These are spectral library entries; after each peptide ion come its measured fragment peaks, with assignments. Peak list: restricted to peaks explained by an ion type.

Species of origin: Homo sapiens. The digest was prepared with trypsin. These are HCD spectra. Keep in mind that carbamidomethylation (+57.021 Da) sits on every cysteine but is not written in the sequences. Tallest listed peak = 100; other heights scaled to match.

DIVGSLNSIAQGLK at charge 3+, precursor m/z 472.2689
mz = 129.103; rel = 2; annotation = y1-H2O
mz = 147.113; rel = 4; annotation = y1
mz = 201.124; rel = 100; annotation = a2
mz = 228.135; rel = 3; annotation = int. LN
mz = 229.118; rel = 28; annotation = b2
mz = 244.129; rel = 2; annotation = int. VGS
mz = 257.124; rel = 3; annotation = int. AQG
mz = 317.219; rel = 10; annotation = y3
mz = 445.278; rel = 4; annotation = y4
mz = 516.315; rel = 52; annotation = y5
mz = 629.399; rel = 11; annotation = y6
mz = 716.429; rel = 14; annotation = y7
mz = 813.451; rel = 3; annotation = y8-NH3
mz = 830.471; rel = 11; annotation = y8
Certainty: 99%

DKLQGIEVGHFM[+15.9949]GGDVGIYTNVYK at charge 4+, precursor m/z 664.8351
mz = 120.082; rel = 19; annotation = F immonium
mz = 129.103; rel = 17; annotation = y1-H2O
mz = 130.087; rel = 7; annotation = y1-NH3
mz = 136.076; rel = 49; annotation = Y immonium
mz = 147.114; rel = 11; annotation = y1
mz = 216.099; rel = 11; annotation = int. TN
mz = 226.120; rel = 12; annotation = b2-H2O
mz = 237.124; rel = 7; annotation = int. YT-CO
mz = 244.130; rel = 8; annotation = b2
mz = 265.119; rel = 7; annotation = int. YT
mz = 292.167; rel = 6; annotation = y2-H2O
mz = 310.177; rel = 33; annotation = y2
mz = 315.168; rel = 14; annotation = int. TNV
mz = 339.204; rel = 9; annotation = b3-H2O
mz = 357.216; rel = 8; annotation = b3
mz = 361.152; rel = 6; annotation = int. YTN-H2O
mz = 379.163; rel = 11; annotation = int. YTN
mz = 394.206; rel = 6; annotation = y6++
mz = 409.247; rel = 9; annotation = y3
mz = 468.249; rel = 6; annotation = b4-NH3
mz = 478.230; rel = 15; annotation = int. YTNV
mz = 506.265; rel = 6; annotation = y4-NH3
mz = 523.289; rel = 20; annotation = y4
mz = 607.313; rel = 19; annotation = y5-NH3
mz = 624.341; rel = 51; annotation = y5
mz = 655.380; rel = 7; annotation = b6
mz = 769.391; rel = 18; annotation = y6-H2O
mz = 787.402; rel = 100; annotation = y6
mz = 800.879; rel = 15; annotation = b15++
mz = 878.924; rel = 6; annotation = b17++
mz = 900.488; rel = 8; annotation = y7
mz = 957.511; rel = 15; annotation = y8
Certainty: 99%

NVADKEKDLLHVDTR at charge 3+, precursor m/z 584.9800
mz = 186.123; rel = 66; annotation = a2
mz = 214.118; rel = 25; annotation = b2
mz = 276.166; rel = 100; annotation = y2
mz = 285.154; rel = 5; annotation = b3
mz = 314.164; rel = 22; annotation = y5++
mz = 352.162; rel = 4; annotation = int. HVD
mz = 391.193; rel = 4; annotation = y3
mz = 427.245; rel = 5; annotation = y7++
mz = 490.260; rel = 21; annotation = y4
mz = 513.942; rel = 19; annotation = y13+++
mz = 546.963; rel = 4; annotation = y14+++
mz = 547.300; rel = 5; annotation = y14+++ isotope
mz = 578.972; rel = 6; annotation = p-H2O+++
mz = 579.302; rel = 17; annotation = p-NH3+++
mz = 613.325; rel = 4; annotation = y10++
mz = 627.316; rel = 28; annotation = y5
mz = 632.339; rel = 4; annotation = b11++
mz = 734.888; rel = 16; annotation = y12++
mz = 739.384; rel = 37; annotation = b13++
mz = 770.409; rel = 55; annotation = y13++
mz = 968.507; rel = 3; annotation = y8
mz = 1096.614; rel = 4; annotation = y9
Certainty: 99%

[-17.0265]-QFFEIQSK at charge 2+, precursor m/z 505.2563
mz = 120.081; rel = 100; annotation = F immonium
mz = 129.103; rel = 8; annotation = y1-H2O
mz = 130.087; rel = 3; annotation = y1-NH3
mz = 147.114; rel = 4; annotation = y1
mz = 198.088; rel = 3; annotation = int. QS-H2O
mz = 216.099; rel = 2; annotation = int. QS
mz = 216.134; rel = 4; annotation = y2-H2O
mz = 231.114; rel = 19; annotation = a2
mz = 234.146; rel = 27; annotation = y2
mz = 242.150; rel = 5; annotation = int. IQ
mz = 249.124; rel = 11; annotation = int. FE-CO
mz = 259.109; rel = 5; annotation = b2
mz = 277.119; rel = 33; annotation = int. FE
mz = 344.194; rel = 20; annotation = y3-H2O
mz = 345.177; rel = 21; annotation = y3-NH3
mz = 362.205; rel = 20; annotation = y3
mz = 367.199; rel = 1; annotation = y6-H2O++
mz = 376.204; rel = 3; annotation = y6++
mz = 378.182; rel = 5; annotation = a3
mz = 390.203; rel = 2; annotation = int. FEI
mz = 406.177; rel = 17; annotation = b3
mz = 457.282; rel = 2; annotation = y4-H2O
mz = 475.289; rel = 53; annotation = y4
mz = 535.219; rel = 5; annotation = b4
mz = 586.322; rel = 13; annotation = y5-H2O
mz = 604.332; rel = 35; annotation = y5
mz = 733.393; rel = 1; annotation = y6-H2O
mz = 751.402; rel = 11; annotation = y6
Certainty: 99%